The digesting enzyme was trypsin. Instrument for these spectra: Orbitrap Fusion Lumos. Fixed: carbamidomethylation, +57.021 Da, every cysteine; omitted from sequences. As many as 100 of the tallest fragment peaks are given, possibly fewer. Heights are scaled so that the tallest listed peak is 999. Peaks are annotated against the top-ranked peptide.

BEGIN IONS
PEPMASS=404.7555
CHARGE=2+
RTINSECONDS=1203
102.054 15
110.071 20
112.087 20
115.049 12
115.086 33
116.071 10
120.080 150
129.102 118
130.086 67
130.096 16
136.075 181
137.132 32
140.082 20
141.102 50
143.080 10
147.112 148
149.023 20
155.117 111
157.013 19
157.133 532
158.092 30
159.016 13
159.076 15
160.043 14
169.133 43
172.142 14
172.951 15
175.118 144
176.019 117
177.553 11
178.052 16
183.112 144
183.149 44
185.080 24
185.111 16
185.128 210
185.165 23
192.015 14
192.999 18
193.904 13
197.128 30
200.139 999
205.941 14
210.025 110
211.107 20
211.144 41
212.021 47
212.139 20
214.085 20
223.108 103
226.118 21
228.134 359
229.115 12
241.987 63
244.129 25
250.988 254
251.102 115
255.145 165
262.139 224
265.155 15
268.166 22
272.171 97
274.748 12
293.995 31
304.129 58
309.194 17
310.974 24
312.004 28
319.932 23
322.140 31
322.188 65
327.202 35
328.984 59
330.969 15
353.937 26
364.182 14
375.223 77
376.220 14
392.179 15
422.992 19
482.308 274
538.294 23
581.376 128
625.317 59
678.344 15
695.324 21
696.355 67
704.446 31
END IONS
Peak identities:
y1	175.118
y2	272.171
y4	482.308
y5	581.376
b2	228.134
b3	327.202
y1-NH3	158.092
y2-NH3	255.145
b2-NH3	211.107
b3-H2O	309.194
a2	200.139
Imm-R-NH3	112.087
What it could be: {"QVVLPPR": 0.40, "NIVPLPR": 0.20, "anything else": 0.40}
Observed mass: 807.496 Da